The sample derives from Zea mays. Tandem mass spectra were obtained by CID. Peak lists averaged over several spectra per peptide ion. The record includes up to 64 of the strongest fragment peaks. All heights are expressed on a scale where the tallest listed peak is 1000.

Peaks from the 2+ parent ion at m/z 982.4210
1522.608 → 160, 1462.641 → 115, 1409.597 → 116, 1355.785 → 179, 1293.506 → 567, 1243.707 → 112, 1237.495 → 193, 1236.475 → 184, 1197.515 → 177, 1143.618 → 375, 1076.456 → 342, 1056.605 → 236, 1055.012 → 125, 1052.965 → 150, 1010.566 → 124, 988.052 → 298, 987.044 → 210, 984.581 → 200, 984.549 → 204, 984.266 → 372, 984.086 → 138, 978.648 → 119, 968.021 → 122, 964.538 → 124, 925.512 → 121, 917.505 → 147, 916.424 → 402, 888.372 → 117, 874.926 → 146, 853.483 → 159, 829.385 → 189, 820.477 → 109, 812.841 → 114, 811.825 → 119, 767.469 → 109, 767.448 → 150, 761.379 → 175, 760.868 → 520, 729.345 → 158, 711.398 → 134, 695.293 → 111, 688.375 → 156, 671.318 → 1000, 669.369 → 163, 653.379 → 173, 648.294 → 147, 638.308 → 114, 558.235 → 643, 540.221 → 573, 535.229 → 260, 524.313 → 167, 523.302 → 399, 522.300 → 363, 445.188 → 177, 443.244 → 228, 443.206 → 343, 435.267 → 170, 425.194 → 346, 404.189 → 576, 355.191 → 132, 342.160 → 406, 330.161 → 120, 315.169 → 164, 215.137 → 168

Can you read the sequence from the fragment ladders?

Converting the precursor at m/z 982.4210 (2+) to neutral mass gives 1962.827 Da.

y fragments, read from the C-terminus, starting with one water and one proton (19.018):
y? 435.267: +416.249 = an unassigned stretch
y? 522.300: +87.033 = S
y? 669.369: +147.069 = F
y? 829.385: +160.016 = a gap (could be C + G, in either order)
y? 916.424: +87.039 = S
y? 1076.456: +160.032 = a gap (could be C + G, in either order)
y? 1236.475: +160.019 = a gap (could be C + G, in either order)
y? 1293.506: +57.031 = G
Between the last y ion and the whole peptide (MH+): 670.33 = an unassigned stretch

The b series is read from the N-terminus and starts from a proton (1.007):
b? 342.160: +341.153 = an unassigned stretch
b? 443.206: +101.046 = T
b? 558.235: +115.029 = D
b? 671.318: +113.083 = L/I
b? 888.372: +217.054 = a gap (could be C + N, in either order)

That gives [341.153 Da]TDLG[160.019 Da][160.032 Da]S[160.016 Da]FS[416.249 Da]; these steps do not settle the rest. L stands for leucine or isoleucine, which have the same mass.

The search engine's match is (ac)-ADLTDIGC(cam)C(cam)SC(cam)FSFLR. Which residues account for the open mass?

(ac)-ADL accounts for the 341.153 gap (calc. 341.159).
C(cam) accounts for the 160.019 gap (calc. 160.031).
C(cam) accounts for the 160.032 gap (calc. 160.031).
C(cam) accounts for the 160.016 gap (calc. 160.031).
FLR accounts for the 416.249 gap (calc. 416.254).
Whole peptide: calculated 1962.827 Da, measured 1962.827.

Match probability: 0.99
Fragment assignments: 435.267: y(3) | 522.300: y(4) | 669.369: y(5) | 829.385: y(6) | 916.424: y(7) | 1076.456: y(8) | 1236.475: y(9) | 1293.506: y(10) | 811.825: y(13)^2+ | 342.160: b(3) | 443.206: b(4) | 558.235: b(5) | 671.318: b(6) | 888.372: b(8) | 695.293: y(11)-NH3^2+ | 425.194: b(4)-H2O | 540.221: b(5)-H2O | 215.137: LT internal | 330.161: DLT internal | 443.244: LTDI internal | 445.188: DLTD internal | 1237.495: y(9) isotope